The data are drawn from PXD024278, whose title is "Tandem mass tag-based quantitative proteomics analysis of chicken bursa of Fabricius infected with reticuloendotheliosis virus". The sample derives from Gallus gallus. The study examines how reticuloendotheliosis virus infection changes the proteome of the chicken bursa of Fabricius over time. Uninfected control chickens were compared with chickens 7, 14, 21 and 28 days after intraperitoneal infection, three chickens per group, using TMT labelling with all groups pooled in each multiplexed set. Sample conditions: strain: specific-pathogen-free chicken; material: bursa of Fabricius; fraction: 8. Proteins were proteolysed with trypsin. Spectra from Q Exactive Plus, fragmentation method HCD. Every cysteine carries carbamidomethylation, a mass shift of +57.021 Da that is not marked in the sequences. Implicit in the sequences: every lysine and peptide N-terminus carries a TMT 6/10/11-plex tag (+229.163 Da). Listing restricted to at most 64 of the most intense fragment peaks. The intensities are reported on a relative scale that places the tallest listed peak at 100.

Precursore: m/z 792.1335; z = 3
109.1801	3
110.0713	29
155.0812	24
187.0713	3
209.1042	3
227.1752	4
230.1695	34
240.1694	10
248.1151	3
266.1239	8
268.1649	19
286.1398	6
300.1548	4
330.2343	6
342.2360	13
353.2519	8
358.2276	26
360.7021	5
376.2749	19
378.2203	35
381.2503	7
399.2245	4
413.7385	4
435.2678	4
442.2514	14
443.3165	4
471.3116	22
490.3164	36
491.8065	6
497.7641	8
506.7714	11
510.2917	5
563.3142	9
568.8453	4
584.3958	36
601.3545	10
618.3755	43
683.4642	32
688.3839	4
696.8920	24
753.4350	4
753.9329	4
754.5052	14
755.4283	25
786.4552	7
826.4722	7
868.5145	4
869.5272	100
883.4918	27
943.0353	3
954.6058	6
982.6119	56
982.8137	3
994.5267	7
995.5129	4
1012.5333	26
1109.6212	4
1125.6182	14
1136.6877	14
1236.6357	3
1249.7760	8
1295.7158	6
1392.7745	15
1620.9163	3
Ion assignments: y1 +K = 376.27; y2 +N = 490.32; y3 +Q = 618.38; y4 +H = 755.43; y4++ = 378.22; y5 +A = 826.47; y5++ = 413.74; y6 +G = 883.49; y6++ = 442.25; y7 +E = 1012.53; y7++ = 506.77; y8 +I = 1125.62; y8++ = 563.31; y10 +GL = 1295.72; y11 +P = 1392.77; y11++ = 696.89; y12++ +L = 753.44; b1 +Q = 358.23; b2 +I = 471.31; b3 +L = 584.40; b4 +V = 683.46; b5 +A = 754.51; b6 +D = 869.53; b7 +L = 982.61; b9 +PG = 1136.69; b10 +L = 1249.78; b16++ = 943.04; y3-NH3 = 601.35; y7-H2O = 994.53; y7-NH3 = 995.51; y7-H2O++ = 497.76; y11-NH3++ = 688.38; a1 = 330.23; a2 = 443.32; prec-NH3+++ = 786.46; internal-PG = 155.08; internal-AD = 187.07; internal-AH = 209.10; internal-IL = 227.18; internal-HQ = 266.12; internal-LPG = 268.16; internal-VAD = 286.14; internal-ADL = 300.15; internal-LPGL = 381.25; internal-LVAD = 399.22; internal-PGLIE = 510.29; immonium H = 110.07; cleaved tag = 230.17; y12++ isotope = 753.93
Sequence: QILVADLPGLIEGAHQNK - high
Chemical formula: C101[13C]8H182N26[15N]2O30
Monoisotopic mass: 2373.3786 Da
Bond coverage: 17 of 17
Protein: GTP-binding protein 10 (GTPBP10, A0A8V0XDK6)
Residues: 277-294
Precursor neutral mass: 2373.379 Da
Residues the ladder does not order: none